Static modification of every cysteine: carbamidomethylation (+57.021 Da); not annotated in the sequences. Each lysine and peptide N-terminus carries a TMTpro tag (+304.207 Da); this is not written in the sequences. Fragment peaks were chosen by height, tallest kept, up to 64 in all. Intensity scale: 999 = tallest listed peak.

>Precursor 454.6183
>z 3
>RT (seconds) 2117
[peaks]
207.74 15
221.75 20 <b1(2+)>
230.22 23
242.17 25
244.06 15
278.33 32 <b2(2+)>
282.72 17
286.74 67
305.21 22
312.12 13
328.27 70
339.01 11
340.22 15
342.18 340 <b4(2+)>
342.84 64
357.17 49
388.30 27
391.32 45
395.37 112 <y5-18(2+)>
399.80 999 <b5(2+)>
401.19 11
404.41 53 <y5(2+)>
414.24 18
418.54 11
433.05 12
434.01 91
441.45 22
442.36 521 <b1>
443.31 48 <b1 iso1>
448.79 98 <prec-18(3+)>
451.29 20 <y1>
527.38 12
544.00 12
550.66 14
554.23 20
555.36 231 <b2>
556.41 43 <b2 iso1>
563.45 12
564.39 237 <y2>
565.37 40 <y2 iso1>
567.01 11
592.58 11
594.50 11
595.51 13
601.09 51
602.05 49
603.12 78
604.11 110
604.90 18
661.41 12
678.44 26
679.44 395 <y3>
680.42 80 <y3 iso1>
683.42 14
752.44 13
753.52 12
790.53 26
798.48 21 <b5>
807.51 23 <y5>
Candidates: {"HLGAN[Deamidated]IK": "55%", "HLGN[Deamidated]AIK": "15%"}

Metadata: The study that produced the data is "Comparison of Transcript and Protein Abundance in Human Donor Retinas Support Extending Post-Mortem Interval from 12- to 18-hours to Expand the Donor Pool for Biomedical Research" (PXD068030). The sample analysed here came from Homo sapiens. The sample: material: retina (macular punch inferior to fovea); mixed in multiplex: post-mortem interval 12 h and 18 h, 7 donors; fraction: high pH fraction 26% acetonitrile. The protease here was trypsin. Acquisition details: instrument Orbitrap Eclipse, fragmentation CID. The fragment scans are low resolution (about ±0.5 m/z).